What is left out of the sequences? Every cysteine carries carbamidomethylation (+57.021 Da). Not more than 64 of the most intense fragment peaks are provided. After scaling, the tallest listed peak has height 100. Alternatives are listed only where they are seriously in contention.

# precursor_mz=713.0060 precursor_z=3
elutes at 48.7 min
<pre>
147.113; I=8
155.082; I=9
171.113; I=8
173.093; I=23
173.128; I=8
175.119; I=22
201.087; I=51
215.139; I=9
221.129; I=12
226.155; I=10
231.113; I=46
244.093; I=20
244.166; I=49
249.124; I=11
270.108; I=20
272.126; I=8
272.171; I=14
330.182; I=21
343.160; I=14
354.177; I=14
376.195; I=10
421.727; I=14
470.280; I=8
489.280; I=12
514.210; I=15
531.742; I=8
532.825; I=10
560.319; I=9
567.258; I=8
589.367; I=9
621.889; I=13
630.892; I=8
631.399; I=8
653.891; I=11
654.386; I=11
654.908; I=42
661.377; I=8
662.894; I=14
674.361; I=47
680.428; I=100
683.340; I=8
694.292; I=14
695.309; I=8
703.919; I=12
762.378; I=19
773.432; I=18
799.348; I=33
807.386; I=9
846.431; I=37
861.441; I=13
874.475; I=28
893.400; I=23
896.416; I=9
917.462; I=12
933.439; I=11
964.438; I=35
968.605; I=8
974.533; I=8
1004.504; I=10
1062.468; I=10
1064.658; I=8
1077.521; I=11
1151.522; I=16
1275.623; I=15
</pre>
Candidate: AEAPGDFGPESGFLYEHVSK
Reliability: 90%
Next best: -
Modified residues: none
Precursor error: +7.6 ppm
Explained intensity: 11%
Cleavages seen: 4 of 19
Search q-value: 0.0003
Source protein: Glutathione peroxidase (btuE, Q0RPU4)
Location: 111-130
Species: Frankia alni
Residues whose order the peaks leave open: A1-E2, P4-L14, Y15-S19
Identified fragments:
b2 201.087
a2 173.093
y6 762.378
y17^2 933.439
y1 147.113
b3 272.126

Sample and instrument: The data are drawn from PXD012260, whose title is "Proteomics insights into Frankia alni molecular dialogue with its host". The material is from Frankia alni ACN14a. Recorded for this sample: strain: ACN14a. Proteolytic enzyme: trypsin. Which instrument? Q Exactive.